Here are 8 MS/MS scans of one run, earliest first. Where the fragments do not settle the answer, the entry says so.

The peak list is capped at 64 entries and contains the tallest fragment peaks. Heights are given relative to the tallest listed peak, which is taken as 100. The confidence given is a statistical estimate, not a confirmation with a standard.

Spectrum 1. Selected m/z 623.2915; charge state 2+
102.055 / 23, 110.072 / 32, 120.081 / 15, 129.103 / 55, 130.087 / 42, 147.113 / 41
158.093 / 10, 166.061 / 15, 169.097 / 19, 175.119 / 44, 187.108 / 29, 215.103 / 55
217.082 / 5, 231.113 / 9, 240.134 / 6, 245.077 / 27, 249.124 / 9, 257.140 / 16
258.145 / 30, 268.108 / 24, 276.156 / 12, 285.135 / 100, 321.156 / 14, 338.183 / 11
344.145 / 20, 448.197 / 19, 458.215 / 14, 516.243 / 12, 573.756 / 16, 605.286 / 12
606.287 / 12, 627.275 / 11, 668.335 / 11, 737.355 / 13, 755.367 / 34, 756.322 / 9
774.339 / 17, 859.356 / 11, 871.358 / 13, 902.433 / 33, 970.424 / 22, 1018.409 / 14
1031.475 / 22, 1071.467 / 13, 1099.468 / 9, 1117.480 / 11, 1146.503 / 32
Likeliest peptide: no peptide assigned

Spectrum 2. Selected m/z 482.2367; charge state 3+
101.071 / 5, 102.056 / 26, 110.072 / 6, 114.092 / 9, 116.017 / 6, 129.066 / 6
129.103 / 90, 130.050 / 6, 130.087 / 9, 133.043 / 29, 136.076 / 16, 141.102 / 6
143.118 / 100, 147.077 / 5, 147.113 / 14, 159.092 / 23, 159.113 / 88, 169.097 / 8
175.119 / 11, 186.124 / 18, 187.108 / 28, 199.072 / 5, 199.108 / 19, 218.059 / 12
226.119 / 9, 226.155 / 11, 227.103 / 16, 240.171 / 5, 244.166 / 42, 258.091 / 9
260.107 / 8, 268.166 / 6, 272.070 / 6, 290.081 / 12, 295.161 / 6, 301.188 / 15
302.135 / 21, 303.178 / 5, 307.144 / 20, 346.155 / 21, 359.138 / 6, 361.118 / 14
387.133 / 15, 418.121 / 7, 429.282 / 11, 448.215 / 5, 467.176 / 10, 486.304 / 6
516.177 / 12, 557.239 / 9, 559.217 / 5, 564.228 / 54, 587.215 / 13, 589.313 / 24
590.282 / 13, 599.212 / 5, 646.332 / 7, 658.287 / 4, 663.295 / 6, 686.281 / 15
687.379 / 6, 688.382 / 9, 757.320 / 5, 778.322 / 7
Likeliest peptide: (cam)-LPEC(cam)EAVC(cam)GKPK [0.70]; something else [0.30]
Fragment assignments: E immonium = 102.056; y1-H2O = 129.103; y1-NH3 = 130.087; C(cam) immonium = 133.043; a1 = 143.118; y1 = 147.113; y2-H2O = 226.155; a2 = 240.171; y2 = 244.166; b2 = 268.166; y5++ = 295.161; int C(cam)GK = 346.155; int C(cam)EA = 361.118; int PEC(cam) = 387.133; y4 = 429.282; int PEC(cam)E = 516.177; b4 = 557.239; int PEC(cam)EA = 587.215; y5 = 589.313; a5 = 658.287; b5 = 686.281; y6 = 688.382; b6 = 757.320

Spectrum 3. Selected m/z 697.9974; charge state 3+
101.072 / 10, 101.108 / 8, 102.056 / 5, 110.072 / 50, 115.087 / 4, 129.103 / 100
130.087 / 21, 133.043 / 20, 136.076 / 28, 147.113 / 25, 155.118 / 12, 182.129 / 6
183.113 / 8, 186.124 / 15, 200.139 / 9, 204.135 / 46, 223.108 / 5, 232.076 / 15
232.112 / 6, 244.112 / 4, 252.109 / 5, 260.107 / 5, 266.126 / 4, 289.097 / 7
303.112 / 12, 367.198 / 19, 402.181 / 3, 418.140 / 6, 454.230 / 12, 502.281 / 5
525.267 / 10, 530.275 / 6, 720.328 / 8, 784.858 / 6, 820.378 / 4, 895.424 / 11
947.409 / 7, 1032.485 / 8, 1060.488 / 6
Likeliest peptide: KAAC(cam)VC(cam)QELHNQQASYGK [0.99]
Fragment assignments: Q immonium = 101.072; a1 = 101.108; E immonium = 102.056; H immonium = 110.072; y1-H2O = 129.103; y1-NH3 = 130.087; C(cam) immonium = 133.043; Y immonium = 136.076; y1 = 147.113; b2-H2O = 182.129; b2-NH3 = 183.113; y2-H2O = 186.124; b2 = 200.139; y2 = 204.135; int AC(cam) = 232.076; int C(cam)V-CO = 232.112; int HN = 252.109; int C(cam)V = 260.107; int C(cam)Q = 289.097; int AAC(cam) = 303.112; y3 = 367.198; int AAC(cam)V = 402.181; int C(cam)QE = 418.140; y4 = 454.230; a5 = 502.281; y5 = 525.267; b5 = 530.275; b12++ = 720.328; y8 = 895.424; b8 = 947.409; y9 = 1032.485; b9 = 1060.488

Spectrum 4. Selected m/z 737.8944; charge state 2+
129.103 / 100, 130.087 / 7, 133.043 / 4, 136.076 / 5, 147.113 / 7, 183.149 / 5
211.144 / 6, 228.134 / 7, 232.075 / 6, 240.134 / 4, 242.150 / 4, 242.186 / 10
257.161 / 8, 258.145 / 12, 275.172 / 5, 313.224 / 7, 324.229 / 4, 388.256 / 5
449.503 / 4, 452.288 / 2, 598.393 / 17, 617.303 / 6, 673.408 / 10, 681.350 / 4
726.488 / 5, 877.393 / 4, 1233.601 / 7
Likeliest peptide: IKVSTLESNNNQK [0.80]; something else [0.20]
Fragment assignments: y1-H2O = 129.103; y1-NH3 = 130.087; y1 = 147.113; b2 = 242.186; y2-H2O = 257.161; y2-NH3 = 258.145; y2 = 275.172; b3-NH3 = 324.229; y5 = 617.303; y12++ = 681.350; y11 = 1233.601

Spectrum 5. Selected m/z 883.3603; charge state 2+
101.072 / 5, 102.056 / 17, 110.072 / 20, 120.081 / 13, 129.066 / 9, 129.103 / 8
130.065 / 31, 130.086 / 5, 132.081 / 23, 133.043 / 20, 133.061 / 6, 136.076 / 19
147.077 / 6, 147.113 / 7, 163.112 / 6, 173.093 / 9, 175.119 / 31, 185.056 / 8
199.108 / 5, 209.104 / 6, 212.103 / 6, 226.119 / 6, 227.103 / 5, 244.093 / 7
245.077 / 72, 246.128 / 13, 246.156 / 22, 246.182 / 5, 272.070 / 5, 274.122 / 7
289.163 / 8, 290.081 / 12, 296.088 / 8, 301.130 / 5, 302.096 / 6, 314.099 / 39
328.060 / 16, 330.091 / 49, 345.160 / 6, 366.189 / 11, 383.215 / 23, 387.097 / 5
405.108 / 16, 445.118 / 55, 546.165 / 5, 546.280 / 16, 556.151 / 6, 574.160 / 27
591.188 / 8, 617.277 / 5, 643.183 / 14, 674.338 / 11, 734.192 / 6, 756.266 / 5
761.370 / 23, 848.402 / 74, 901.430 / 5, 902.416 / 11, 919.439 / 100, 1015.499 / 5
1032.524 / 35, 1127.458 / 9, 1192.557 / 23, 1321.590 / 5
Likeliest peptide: C(pyrocam)WDEC(cam)LASSQYHAR [0.75]; something else [0.25]
Fragment assignments: Q immonium = 101.072; E immonium = 102.056; H immonium = 110.072; C(cam) immonium = 133.043; Y immonium = 136.076; y1 = 175.119; int HA = 209.104; int DE = 245.077; int C(cam)L-CO = 246.128; y2 = 246.156; int EC(cam)-H2O = 272.070; int C(cam)L = 274.122; int EC(cam) = 290.081; int YH = 301.130; a2 = 302.096; b2 = 330.091; int C(cam)LA = 345.160; y3-NH3 = 366.189; y3 = 383.215; int DEC(cam)-H2O = 387.097; int DEC(cam) = 405.108; b3 = 445.118; a4 = 546.165; y4 = 546.280; b4-H2O = 556.151; b4 = 574.160; int WDEC(cam) = 591.188; y5 = 674.338; b5 = 734.192; y6 = 761.370; y7 = 848.402; y8-H2O = 901.430; y8-NH3 = 902.416; y8 = 919.439; y9-NH3 = 1015.499; y9 = 1032.524; y10 = 1192.557; y11 = 1321.590

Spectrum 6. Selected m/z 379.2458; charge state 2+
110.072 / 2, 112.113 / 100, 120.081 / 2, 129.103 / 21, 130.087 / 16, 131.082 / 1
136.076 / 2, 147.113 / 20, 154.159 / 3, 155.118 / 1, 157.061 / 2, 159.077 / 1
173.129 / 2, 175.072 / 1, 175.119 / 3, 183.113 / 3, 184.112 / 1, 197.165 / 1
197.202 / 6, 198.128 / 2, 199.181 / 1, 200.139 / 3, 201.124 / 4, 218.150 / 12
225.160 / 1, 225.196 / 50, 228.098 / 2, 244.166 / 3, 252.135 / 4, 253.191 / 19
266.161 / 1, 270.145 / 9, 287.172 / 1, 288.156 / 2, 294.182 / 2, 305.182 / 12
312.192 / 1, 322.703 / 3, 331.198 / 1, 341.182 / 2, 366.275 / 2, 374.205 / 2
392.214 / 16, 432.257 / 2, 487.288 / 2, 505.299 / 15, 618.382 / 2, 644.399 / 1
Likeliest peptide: (+26)-ILLSSAK [0.85]; something else [0.15]
Fragment assignments: a1 = 112.113; y1-H2O = 129.103; y1-NH3 = 130.087; int SA-CO = 131.082; y1 = 147.113; int SS-H2O = 157.061; int SA = 159.077; int SS = 175.072; y2-H2O = 200.139; y2-NH3 = 201.124; y2 = 218.150; a2 = 225.196; b2 = 253.191; y3-H2O = 287.172; y3-NH3 = 288.156; y3 = 305.182; b3 = 366.275; y4-H2O = 374.205; y4 = 392.214; y5-H2O = 487.288; y5 = 505.299; y6 = 618.382

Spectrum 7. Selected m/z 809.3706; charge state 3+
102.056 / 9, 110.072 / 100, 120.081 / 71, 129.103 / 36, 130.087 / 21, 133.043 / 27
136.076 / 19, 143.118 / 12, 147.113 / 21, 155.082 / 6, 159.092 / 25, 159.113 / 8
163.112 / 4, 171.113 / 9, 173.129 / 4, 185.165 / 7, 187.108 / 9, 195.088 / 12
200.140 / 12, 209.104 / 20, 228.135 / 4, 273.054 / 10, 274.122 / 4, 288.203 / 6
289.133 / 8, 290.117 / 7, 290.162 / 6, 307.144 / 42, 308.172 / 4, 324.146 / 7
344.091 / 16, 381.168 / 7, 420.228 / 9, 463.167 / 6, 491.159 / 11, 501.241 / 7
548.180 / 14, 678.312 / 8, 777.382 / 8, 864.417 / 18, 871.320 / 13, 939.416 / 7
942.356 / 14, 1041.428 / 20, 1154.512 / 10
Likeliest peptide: C(pyrocam)EAFGWHAVIVDGHSVEELC(cam)K [0.75]; something else [0.25]
Fragment assignments: E immonium = 102.056; H immonium = 110.072; F immonium = 120.081; y1-H2O = 129.103; y1-NH3 = 130.087; C(cam) immonium = 133.043; int AV-CO = 143.118; y1 = 147.113; W immonium = 159.092; int SV-CO = 159.113; int AV = 171.113; int SV = 187.108; int GH = 195.088; int HA = 209.104; b2 = 273.054; int LC(cam) = 274.122; y2-H2O = 289.133; y2-NH3 = 290.117; y2 = 307.144; int HAV = 308.172; int WH = 324.146; b3 = 344.091; int GWH = 381.168; y3 = 420.228; a4 = 463.167; b4 = 491.159; y8++ = 501.241; b5 = 548.180; y5 = 678.312; y6 = 777.382; y7 = 864.417; b7 = 871.320; b17++ = 939.416; b8 = 942.356; b9 = 1041.428; b10 = 1154.512

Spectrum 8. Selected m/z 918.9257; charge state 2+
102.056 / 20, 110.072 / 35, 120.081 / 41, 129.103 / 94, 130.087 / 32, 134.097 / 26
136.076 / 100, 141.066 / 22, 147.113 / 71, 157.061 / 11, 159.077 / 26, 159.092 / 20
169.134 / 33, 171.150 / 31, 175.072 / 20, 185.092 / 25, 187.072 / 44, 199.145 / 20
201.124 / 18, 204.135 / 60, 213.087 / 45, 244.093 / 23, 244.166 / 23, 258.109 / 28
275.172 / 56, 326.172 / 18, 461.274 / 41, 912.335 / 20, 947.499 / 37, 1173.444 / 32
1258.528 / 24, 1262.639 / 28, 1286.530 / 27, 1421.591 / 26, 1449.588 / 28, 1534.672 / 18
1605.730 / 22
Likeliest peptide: GEADAMSLDGGFIYIAGK, carrying a sodium ion in place of a proton (+21.982 Da) at an undetermined site [0.90]
Fragment assignments: E immonium = 102.056; F immonium = 120.081; y1-H2O = 129.103; y1-NH3 = 130.087; Y immonium = 136.076; y1 = 147.113; a2 = 159.077; b2 = 187.072; int SL = 201.124; y2 = 204.135; b3 = 258.109; y3 = 275.172; int IYIA = 461.274; b9 = 912.335; b12 = 1173.444; y12 = 1262.639; b13 = 1286.530; b14 = 1449.588

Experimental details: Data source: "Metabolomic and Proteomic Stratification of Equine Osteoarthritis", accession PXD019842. This sample is of Equus caballus origin. Cleavage enzyme: trypsin. The instrument was Q Exactive.